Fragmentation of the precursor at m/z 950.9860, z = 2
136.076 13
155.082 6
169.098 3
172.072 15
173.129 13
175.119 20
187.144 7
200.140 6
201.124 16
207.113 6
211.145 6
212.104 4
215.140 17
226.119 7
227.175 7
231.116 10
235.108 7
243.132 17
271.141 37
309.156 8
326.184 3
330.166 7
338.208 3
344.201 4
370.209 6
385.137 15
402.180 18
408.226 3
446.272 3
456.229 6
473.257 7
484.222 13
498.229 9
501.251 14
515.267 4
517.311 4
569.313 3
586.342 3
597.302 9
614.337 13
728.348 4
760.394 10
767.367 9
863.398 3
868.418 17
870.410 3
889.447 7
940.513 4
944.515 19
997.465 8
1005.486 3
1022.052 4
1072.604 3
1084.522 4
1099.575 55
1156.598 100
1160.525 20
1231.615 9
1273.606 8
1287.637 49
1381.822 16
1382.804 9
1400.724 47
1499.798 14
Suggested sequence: GNVMVLMGPLENEASAIR [99%]
PTMs: none | Calculated mass: 1899.9547 Da | Error: +1.5 ppm | Residues the ladder does not order: G1-N2, P9-L10, N12-E13, S15-I17
Peak assignments: 175.119 is y1, 446.272 is y4, 517.311 is y5, 760.394 is y7, 889.447 is y8, 1099.575 is y10, 1156.598 is y11, 1287.637 is y12, 1400.724 is y13, 1499.798 is y14, 172.072 is b2, 271.141 is b3, 402.180 is b4, 501.251 is b5, 614.337 is b6, 484.222 is b5-NH3, 597.302 is b6-NH3, 728.348 is b7-NH3, 473.257 is a5, 586.342 is a6, 155.082 is internal-GP, 211.145 is internal-PL, 215.140 is internal-LE-CO, 231.116 is internal-VM, 243.132 is internal-LE, 344.201 is internal-MVL

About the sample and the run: The analysed material came from Paracoccus denitrificans PD1222. Recorded for this sample: strain: PD1222; material: cells; time: mid-exponential phase; extract: SDS lysate, tryptic peptides (SP3). Enzyme used for proteolysis: trypsin. Spectra from Q Exactive.